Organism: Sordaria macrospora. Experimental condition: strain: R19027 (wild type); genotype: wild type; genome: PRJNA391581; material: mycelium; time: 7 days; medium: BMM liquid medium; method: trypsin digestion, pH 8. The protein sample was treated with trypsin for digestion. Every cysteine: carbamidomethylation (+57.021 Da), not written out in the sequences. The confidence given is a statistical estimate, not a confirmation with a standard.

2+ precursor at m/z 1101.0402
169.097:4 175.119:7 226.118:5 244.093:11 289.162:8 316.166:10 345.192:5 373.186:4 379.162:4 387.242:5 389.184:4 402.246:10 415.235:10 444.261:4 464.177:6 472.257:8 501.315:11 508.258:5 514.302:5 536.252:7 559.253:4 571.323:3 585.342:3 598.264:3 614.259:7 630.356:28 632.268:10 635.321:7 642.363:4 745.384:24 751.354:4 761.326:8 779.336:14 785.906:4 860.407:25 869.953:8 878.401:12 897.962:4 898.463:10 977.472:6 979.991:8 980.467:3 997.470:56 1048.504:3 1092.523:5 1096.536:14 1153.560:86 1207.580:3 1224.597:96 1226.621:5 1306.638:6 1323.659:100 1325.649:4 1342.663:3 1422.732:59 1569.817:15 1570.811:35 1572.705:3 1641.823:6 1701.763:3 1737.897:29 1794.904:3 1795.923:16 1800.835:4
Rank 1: GADYGPAFVVAGVHDDEVINR
Confidence: confident, 99%
Also possible: nothing close
Modified residues: none | Formula: C97H145N27O32 | Error: +5.0 ppm | Explained intensity: 79% | Backbone bonds with an ion: 17 of 20 | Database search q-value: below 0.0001 | Protein match: ethanolamine-phosphate cytidylyltransferase (SMACR_05597, A0A8S8ZIR5) | Position in protein: 290-310 | Taxon: Sordaria macrospora | Neutral mass: 2200.066 Da | Order not shown by the fragments: G1-D3, P6-A7
Marked peaks: 169.097 -> int PA | 175.119 -> y1 | 226.118 -> int GPA | 244.093 -> b3 | 289.162 -> y2 | 316.166 -> int PAF | 373.186 -> int GPAF | 389.184 -> int YGPA | 402.246 -> y3 | 415.235 -> int PAFV | 464.177 -> b5 | 501.315 -> y4 | 514.302 -> int PAFVV | 585.342 -> int PAFVVA | 614.259 -> b7-H2O | 630.356 -> y5 | 632.268 -> b7 | 745.384 -> y6 | 761.326 -> b8-H2O | 779.336 -> b8 | 860.407 -> y7 | 878.401 -> b9 | 897.962 -> y17++ | 977.472 -> b10 | 997.470 -> y8 | 1048.504 -> b11 | 1092.523 -> p-NH3++ | 1096.536 -> y9 | 1153.560 -> y10 | 1207.580 -> y11-NH3 | 1224.597 -> y11 | 1306.638 -> y12-NH3 | 1323.659 -> y12 | 1422.732 -> y13 | 1737.897 -> y16 | 1794.904 -> y17